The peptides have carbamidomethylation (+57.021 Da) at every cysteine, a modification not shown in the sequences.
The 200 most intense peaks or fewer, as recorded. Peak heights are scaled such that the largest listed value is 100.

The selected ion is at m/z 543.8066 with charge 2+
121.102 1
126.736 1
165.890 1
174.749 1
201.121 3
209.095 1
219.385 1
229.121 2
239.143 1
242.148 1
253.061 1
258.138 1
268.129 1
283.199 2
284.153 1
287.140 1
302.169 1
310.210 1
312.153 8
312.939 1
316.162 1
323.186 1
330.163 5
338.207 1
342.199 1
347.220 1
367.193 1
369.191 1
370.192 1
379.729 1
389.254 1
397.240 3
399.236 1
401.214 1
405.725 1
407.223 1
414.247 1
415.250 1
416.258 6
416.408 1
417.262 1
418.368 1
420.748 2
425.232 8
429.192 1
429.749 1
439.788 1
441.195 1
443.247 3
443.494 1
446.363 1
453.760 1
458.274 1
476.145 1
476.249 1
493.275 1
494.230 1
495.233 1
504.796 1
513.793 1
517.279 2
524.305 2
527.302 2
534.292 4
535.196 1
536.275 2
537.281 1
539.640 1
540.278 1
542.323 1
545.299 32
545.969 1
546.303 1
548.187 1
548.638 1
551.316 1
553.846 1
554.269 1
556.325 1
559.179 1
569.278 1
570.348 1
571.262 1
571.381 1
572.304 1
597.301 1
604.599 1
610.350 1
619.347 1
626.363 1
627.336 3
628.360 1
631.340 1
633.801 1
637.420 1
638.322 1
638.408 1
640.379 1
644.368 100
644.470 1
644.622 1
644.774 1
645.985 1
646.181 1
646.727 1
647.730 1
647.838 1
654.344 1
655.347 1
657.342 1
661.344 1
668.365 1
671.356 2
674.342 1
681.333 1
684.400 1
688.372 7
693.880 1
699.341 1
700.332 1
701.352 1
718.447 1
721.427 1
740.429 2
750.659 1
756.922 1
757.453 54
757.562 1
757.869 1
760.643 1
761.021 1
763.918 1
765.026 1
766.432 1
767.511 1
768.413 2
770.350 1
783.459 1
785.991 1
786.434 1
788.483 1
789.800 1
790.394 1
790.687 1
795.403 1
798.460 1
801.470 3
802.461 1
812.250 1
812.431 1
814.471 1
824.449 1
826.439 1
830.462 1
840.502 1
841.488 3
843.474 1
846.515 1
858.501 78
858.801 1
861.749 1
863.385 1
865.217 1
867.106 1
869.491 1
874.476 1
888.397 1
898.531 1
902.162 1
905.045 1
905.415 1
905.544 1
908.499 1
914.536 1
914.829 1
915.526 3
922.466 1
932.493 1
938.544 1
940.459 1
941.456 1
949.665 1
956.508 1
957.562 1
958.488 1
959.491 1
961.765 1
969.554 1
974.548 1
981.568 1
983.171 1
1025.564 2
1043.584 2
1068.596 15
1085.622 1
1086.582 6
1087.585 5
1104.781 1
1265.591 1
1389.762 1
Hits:
#1 DLTIVELQR (high)
Theoretical neutral mass: 1085.6081 Da; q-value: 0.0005; Protein: Uncharacterized protein (PDIGIT_LOCUS12664, A0A9W4UPK0); Location: 1481-1489; Neutral mass: 1085.599 Da; Order not fixed by the main ion series: D1-L2, V5-E6, L7-R9
Peaks accounted for:
a2: 201.121
int(LQ): 242.148
a3: 302.169
b3-H2O: 312.153
b3: 330.163
int(IVE): 342.199
y3-NH3: 399.236
a4: 415.250
y3: 416.258
y3+i: 417.262
y7-H2O²⁺: 420.748
b4-H2O: 425.232
y7²⁺: 429.749
b4: 443.247
b5-H2O: 524.305
y5-H2O: 626.363
y5-NH3: 627.336
y5: 644.368
b6: 671.356
y6-NH3: 740.429
y6: 757.453
b7-H2O: 766.432
y7: 858.501

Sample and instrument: The material is from Periconia digitata. Conditions of this sample: strain: Y3 (CNCM I-4278); material: mycelium. enzyme=trypsin. The spectra were recorded on timsTOF Pro.